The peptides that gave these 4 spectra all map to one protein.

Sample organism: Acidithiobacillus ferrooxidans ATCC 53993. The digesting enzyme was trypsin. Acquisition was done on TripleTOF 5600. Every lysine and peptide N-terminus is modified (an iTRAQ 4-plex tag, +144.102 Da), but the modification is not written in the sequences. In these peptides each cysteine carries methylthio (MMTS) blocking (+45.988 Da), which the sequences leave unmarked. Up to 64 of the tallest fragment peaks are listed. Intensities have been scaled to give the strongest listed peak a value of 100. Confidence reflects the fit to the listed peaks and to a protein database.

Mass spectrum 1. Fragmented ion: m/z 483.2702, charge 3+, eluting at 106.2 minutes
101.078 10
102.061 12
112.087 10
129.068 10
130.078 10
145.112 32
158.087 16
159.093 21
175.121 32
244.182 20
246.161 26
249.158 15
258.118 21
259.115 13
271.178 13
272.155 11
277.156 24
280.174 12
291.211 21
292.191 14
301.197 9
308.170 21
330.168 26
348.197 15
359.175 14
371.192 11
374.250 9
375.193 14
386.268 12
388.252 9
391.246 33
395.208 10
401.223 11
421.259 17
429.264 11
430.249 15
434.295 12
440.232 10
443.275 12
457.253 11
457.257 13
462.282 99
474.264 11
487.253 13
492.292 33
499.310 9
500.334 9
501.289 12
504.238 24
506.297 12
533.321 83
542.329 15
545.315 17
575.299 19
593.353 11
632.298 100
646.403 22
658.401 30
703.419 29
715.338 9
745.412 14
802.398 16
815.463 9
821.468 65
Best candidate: VFAALGIGAEEAR - 99%
Fragment matches: 175.121 (y1), 246.161 (y2), 375.193 (y3), 504.238 (y4), 632.298 (y6), 802.398 (y8), 244.182 (b1), 391.246 (b2), 462.282 (b3), 533.321 (b4), 646.403 (b5), 703.419 (b6), 434.295 (a3), 371.192 (internal-IGAE), 112.087 (R-NH3 immonium)

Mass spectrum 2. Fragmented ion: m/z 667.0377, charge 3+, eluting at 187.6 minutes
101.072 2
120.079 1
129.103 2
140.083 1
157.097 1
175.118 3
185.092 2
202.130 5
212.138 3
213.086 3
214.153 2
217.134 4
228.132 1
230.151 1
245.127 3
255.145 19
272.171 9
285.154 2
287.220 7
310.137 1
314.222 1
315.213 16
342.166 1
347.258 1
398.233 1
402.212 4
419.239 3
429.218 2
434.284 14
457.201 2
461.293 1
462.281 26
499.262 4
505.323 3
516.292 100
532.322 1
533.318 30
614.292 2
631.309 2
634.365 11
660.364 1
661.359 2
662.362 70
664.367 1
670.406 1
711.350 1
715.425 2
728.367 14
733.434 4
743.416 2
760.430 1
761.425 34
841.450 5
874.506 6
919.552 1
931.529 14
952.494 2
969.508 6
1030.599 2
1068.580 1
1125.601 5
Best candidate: GLFAEVLGVQLPDPFPR - 99%
Fragment matches: 175.118 (y1), 272.171 (y2), 419.239 (y3), 516.292 (y4), 631.309 (y5), 728.367 (y6), 841.450 (y7), 969.508 (y8), 1068.580 (y9), 1125.601 (y10), 202.130 (b1), 315.213 (b2), 462.281 (b3), 533.318 (b4), 662.362 (b5), 761.425 (b6), 874.506 (b7), 931.529 (b8), 1030.599 (b9), 255.145 (y2-NH3), 402.212 (y3-NH3), 499.262 (y4-NH3), 614.292 (y5-NH3), 711.350 (y6-NH3), 952.494 (y8-NH3), 660.364 (y12-H2O++), 743.416 (b6-H2O), 287.220 (a2), 434.284 (a3), 505.323 (a4), 634.365 (a5), 733.434 (a6), 661.359 (p-NH3+++), 157.097 (internal-GV), 185.092 (internal-PD-CO), 213.086 (internal-PD), 217.134 (internal-PF-CO), 228.132 (internal-VQ), 245.127 (internal-PF), 285.154 (internal-GVQ), 310.137 (internal-PDP), 101.072 (Q immonium), 120.079 (F immonium)

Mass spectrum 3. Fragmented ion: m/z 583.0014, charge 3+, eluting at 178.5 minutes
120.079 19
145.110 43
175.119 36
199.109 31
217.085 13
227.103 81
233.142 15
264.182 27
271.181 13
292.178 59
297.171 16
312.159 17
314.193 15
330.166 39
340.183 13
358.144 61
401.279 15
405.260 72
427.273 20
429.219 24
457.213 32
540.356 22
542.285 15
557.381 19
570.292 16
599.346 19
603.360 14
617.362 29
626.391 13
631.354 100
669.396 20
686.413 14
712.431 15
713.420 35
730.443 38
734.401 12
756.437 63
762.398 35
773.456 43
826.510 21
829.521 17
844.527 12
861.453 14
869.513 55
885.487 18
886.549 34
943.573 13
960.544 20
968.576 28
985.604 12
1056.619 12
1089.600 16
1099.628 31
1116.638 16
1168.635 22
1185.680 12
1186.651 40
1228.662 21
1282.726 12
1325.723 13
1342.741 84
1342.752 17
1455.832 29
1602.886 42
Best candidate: FLPEMVLSEILRR - 99%
Fragment matches: 175.119 (y1), 557.381 (y4), 773.456 (y6), 886.549 (y7), 985.604 (y8), 1116.638 (y9), 1342.752 (y11), 1455.832 (y12), 292.178 (b1), 405.260 (b2), 631.354 (b4), 762.398 (b5), 861.453 (b6), 314.193 (y2-NH3), 427.273 (y3-NH3), 540.356 (y4-NH3), 669.396 (y5-NH3), 756.437 (y6-NH3), 869.513 (y7-NH3), 968.576 (y8-NH3), 1099.628 (y9-NH3), 1228.662 (y10-NH3), 1325.723 (y11-NH3), 264.182 (a1), 603.360 (a4), 734.401 (a5), 227.103 (internal-PE), 330.166 (internal-LSE), 340.183 (internal-LPE), 358.144 (internal-PEM), 457.213 (internal-PEMV), 570.292 (internal-PEMVL), 120.079 (F immonium), 145.110 (whole tag)

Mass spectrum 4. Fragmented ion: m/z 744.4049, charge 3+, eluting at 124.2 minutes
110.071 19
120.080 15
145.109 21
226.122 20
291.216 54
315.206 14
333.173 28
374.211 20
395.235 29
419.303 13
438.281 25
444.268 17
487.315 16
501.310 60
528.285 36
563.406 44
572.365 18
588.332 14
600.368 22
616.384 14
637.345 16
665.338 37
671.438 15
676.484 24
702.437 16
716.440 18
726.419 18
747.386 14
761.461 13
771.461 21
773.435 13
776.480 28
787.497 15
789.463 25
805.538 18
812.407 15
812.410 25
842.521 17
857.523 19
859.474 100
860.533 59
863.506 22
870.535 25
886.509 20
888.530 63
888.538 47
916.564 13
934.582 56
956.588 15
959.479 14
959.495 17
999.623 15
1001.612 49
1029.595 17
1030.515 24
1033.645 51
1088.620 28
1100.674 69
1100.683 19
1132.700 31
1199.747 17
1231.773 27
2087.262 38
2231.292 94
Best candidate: TQPGHFFALPQSPQLFK - 99%
Fragment matches: 291.216 (y1), 438.281 (y2), 776.480 (y5), 863.506 (y6), 1088.620 (y8), 374.211 (b2), 528.285 (b4), 665.338 (b5), 333.173 (b5++), 812.410 (b6), 959.479 (b7), 1030.515 (b8), 637.345 (a5), 110.071 (H immonium), 120.080 (F immonium), 145.109 (whole tag)
Likely also present: GIDKSVIVVVEELKK, 3+, precursor 744.80. Ions: 563.406 (y2), 702.437 (b4), 789.463 (b5), 805.538 (y4), 888.530 (b6), 1001.612 (b7), 1033.645 (y6), 1100.683 (b8), 1199.747 (b9), 1231.773 (y8)

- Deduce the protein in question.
  Aspartate--tRNA(Asp/Asn) ligase (aspS, B5EJL3).

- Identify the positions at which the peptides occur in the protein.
  TQPGHFFALPQSPQLFK (183-199), GLFAEVLGVQLPDPFPR (255-271), FLPEMVLSEILRR (373-385), VFAALGIGAEEAR (501-513).

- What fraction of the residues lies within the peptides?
  A total of 60 of 596 residues (10%).